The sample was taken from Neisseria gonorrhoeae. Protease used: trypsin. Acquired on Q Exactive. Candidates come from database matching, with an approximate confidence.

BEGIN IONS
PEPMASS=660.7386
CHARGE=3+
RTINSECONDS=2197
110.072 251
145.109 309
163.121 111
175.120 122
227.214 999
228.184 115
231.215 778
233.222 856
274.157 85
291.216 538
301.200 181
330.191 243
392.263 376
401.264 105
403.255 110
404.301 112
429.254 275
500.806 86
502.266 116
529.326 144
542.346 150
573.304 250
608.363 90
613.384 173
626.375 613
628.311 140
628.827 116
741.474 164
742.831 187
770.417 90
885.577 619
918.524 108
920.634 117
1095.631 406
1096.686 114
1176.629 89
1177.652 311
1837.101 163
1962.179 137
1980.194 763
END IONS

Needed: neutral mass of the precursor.
(m/z − 1.00728) × 3 = 1979.194 Da.

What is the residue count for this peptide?
15 residues in total.

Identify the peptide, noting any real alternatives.
(+144.10)-GQVLAK(+144.10)PGTITPHTK(+144.10)
Posterior probability: 99%

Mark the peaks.
110.072 (H immonium) | 145.109 (cleaved tag) | 291.216 (y1+) | 330.191 (b2+) | 392.263 (y2+) | 401.264 (a3+) | 429.254 (b3+) | 529.326 (y3+) | 542.346 (b4+) | 608.363 (y4-H2O+) | 613.384 (b5+) | 626.375 (y4+) | 885.577 (b6+) | 1095.631 (y9+) | 1980.194 (precursor+)

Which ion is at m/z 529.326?
Peak at m/z 529.326, assigned y3+: the last 3 residues (HTK), charge 1+.

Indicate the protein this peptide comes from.
Elongation factor Tu (tuf1, Q5F5Q8), residues 290 to 304.

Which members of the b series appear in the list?
b2, b3, b4, b5 and b6.

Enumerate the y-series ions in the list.
y1, y2, y3, y4 and y9.